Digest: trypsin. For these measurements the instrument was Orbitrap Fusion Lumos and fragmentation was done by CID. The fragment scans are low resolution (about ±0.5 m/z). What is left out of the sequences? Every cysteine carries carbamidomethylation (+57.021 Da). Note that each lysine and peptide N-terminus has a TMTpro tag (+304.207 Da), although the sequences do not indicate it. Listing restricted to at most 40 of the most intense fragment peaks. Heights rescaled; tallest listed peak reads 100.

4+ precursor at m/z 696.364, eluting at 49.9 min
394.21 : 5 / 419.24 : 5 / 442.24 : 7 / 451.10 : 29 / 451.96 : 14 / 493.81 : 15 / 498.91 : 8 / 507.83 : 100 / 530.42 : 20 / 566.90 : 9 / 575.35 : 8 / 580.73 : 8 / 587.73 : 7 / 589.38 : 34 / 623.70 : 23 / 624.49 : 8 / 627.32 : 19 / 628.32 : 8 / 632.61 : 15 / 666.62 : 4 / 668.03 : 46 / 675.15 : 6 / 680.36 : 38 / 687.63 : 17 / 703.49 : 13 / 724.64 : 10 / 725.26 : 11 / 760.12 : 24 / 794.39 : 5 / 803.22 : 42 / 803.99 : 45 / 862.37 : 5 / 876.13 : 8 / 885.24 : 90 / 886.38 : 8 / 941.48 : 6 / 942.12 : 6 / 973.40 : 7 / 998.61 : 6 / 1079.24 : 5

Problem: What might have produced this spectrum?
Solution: HESENLYSIACDKPQQVR
Est. probability: 99%

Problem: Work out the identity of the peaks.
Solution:
394.21 → b4(2+)
442.24 → b1
451.10 → b5(2+)
507.83 → b6(2+)
530.42 → y4 or y6(2+)
589.38 → b7(2+)
627.32 → y5
628.32 → y5 isotope
668.03 → y8(2+)
680.36 → b9-H2O(2+)
703.49 → y9(2+)
725.26 → b10(2+)
760.12 → y10(2+)
803.22 → y11(2+)
862.37 → b12(2+)
876.13 → y12-H2O(2+)
885.24 → y12(2+)
941.48 → y13(2+)
998.61 → y14(2+)